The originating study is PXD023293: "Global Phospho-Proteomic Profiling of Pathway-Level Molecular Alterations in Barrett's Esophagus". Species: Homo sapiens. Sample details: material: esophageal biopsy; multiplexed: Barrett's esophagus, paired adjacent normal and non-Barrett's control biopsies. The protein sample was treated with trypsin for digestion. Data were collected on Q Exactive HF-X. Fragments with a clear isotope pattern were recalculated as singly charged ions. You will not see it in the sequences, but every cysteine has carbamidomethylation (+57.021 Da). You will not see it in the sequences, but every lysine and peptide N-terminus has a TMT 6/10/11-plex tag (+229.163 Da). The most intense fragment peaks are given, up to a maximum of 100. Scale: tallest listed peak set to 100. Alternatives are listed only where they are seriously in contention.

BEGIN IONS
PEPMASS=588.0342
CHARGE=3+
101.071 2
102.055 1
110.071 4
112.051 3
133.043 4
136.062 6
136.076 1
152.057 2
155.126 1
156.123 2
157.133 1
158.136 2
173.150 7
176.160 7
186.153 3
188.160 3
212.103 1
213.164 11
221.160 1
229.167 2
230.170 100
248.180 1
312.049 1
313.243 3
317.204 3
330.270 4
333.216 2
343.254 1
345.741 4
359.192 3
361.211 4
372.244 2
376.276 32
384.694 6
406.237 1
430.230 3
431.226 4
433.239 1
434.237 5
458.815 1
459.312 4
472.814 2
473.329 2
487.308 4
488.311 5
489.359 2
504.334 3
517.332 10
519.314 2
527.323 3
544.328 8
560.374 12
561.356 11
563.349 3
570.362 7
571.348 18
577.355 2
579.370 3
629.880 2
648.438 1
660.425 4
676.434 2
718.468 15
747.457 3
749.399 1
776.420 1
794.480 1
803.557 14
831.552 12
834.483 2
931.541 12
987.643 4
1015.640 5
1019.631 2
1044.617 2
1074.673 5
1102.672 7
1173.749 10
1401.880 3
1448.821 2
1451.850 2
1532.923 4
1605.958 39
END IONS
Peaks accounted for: y1 +K = 376.276; y2 +Q = 504.334; y3 +G = 561.356; y4 +V = 660.425; y5 +S = 747.457; y6 +S = 834.483; y7 +P = 931.541; y8 +L = 1044.617; y9 +K = 1401.880; b1 +M = 361.211; b2 +K = 718.468; b3 +L = 831.552; b5 +PS = 1015.640; b6 +S = 1102.672; b8++ +VG = 629.880; y2-NH3 = 487.308; y3-NH3 = 544.328; a1 = 333.216; a3 = 803.557; a5 = 987.643; a6 = 1074.673; Q immonium = 101.071; whole tag = 230.170
Rank 1: MKLPSSVGQK [high, 99%]
PTMs: only the fixed ones | Formula: C70[13C]12H143N16[15N]3O20S | Precursor error: +0.9 ppm | Matched intensity: 50% | Cleavages seen: 9 of 9